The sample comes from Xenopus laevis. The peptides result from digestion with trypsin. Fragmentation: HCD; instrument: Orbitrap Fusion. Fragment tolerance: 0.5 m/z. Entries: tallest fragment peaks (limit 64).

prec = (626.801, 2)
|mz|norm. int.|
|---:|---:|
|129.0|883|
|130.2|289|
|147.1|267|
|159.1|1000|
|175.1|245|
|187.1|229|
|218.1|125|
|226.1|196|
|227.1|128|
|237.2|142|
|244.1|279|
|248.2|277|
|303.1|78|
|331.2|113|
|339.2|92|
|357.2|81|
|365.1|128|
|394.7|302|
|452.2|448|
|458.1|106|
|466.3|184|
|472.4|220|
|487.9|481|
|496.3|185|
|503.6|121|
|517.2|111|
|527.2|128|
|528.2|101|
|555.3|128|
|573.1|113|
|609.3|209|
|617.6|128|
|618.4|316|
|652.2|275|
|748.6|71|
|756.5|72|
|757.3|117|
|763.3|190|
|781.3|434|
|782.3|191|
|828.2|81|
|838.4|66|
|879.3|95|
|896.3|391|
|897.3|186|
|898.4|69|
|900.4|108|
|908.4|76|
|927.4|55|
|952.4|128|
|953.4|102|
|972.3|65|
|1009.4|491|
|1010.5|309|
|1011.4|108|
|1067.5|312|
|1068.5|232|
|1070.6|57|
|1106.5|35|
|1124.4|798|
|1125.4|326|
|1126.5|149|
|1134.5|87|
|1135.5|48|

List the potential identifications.
KDLDEWYQR
Posterior probability: 99%

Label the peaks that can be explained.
{"imm(W)": 159.1, "y1": 175.1, "b2-H2O": 226.1, "b2": 244.1, "y2": 303.1, "b3-H2O": 339.2, "b3": 357.2, "y3": 466.3, "y4": 652.2, "y5-H2O": 763.3, "y5": 781.3, "y5 iso1": 782.3, "y6": 896.3, "y6 iso1": 897.3, "y7": 1009.4, "y7 iso1": 1010.5, "y8-H2O": 1106.5, "y8": 1124.4, "y8 iso1": 1125.4}

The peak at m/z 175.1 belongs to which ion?
The peak at m/z 175.1 is y1: the last residue (R), charge 1+.

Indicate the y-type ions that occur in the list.
y1, y2, y3, y4, y5, y6, y7 and y8.

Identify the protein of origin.
Clathrin light chain (cltb.S, A0A8J1MQ88), residues 128 to 136 (other genes whose proteins hold it: 1).

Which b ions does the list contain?
b2 and b3.